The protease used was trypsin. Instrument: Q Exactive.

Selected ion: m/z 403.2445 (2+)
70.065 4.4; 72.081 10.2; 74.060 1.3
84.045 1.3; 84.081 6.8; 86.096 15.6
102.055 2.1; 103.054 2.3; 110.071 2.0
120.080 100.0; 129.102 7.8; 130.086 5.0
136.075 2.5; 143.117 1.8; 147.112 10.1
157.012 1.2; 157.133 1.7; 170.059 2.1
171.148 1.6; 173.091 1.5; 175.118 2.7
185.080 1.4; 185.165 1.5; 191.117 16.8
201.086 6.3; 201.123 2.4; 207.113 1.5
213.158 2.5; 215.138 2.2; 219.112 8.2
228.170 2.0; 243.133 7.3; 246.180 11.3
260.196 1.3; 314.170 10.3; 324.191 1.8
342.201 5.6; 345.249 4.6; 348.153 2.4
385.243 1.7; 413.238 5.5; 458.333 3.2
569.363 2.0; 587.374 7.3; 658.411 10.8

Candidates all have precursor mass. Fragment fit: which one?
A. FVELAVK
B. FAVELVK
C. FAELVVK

The answer is C. Ion types: b and y; matched: 3 for A, 5 for B and 8 for C.

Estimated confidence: 99%
Labelled peaks:
Imm-F	120.080
a2	191.117
Imm-L/I	86.096
y2	246.180
y6	658.411
internal-AEL	314.170
Imm-V	72.081
y1	147.112
b2	219.112
y1-H2O	129.102
internal-EL	243.133
y5	587.374
Imm-K-NH3	84.081
internal-AE	201.086
internal-ELV	342.201
internal-AELV	413.238
y1-NH3	130.086
y3	345.249
y4	458.333
internal-LV	213.158
b3	348.153
internal-EL-CO	215.138
Imm-E	102.055
y5-H2O	569.363
y2-H2O	228.170
internal-ELV-H2O	324.191
internal-LV-CO	185.165
internal-AE-CO	173.091
Imm-E-H2O	84.045